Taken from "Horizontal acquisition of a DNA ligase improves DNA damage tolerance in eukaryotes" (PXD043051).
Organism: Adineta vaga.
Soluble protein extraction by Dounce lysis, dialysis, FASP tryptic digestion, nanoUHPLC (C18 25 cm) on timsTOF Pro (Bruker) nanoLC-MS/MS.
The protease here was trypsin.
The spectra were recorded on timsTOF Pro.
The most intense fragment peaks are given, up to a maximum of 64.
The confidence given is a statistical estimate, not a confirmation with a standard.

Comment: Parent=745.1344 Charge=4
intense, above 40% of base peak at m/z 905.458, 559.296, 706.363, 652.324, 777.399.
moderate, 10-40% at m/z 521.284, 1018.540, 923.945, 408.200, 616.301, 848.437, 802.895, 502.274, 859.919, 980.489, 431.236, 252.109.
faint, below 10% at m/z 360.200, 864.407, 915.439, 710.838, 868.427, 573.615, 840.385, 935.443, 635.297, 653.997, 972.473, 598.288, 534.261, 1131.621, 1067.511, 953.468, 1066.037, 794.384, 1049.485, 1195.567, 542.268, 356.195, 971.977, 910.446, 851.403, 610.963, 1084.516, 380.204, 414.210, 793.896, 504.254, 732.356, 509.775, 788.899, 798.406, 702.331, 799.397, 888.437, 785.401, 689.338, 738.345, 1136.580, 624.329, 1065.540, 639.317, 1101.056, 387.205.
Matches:
  NHGVIMPDANKEQALNQVLGAAFGAAGQR | 60%
  NHGVIMPDANKEQALNQLVGAAFGAAGQR | 15%
Two adjacent residues could be the other way round.
Observed mass: 2976.508 Da
Fragment annotation for the leading candidate:
- 905.458: y(10)
- 559.296: y(6)
- 706.363: y(7)
- 652.324: b(6)
- 777.399: y(8)
- 521.284: b(5)
- 1018.540: y(11)
- 408.200: b(4)
- 848.437: y(9)
- 502.274: y(5)
- 980.489: b(18)++
- 431.236: y(4)
- 252.109: b(2)
- 360.200: y(3)
- 864.407: b(8)
- 935.443: b(9)
- 635.297: b(6)-NH3
- 653.997: b(18)+++
- 972.473: b(18)-NH3++ isotope
- 1066.037: b(20)++ isotope
- 1049.485: b(10)
- 542.268: y(6)-NH3
- 356.195: internal LNQ
- 971.977: b(18)-NH3++
- 380.204: a(4)
- 414.210: y(4)-NH3
- 504.254: b(5)-NH3
- 732.356: b(7)-NH3
- 509.775: y(11)++
- 888.437: y(10)-NH3
- 689.338: y(7)-NH3
- 1136.580: b(22)++
- 624.329: a(6)
- 1065.540: b(20)++
- 1101.056: b(21)++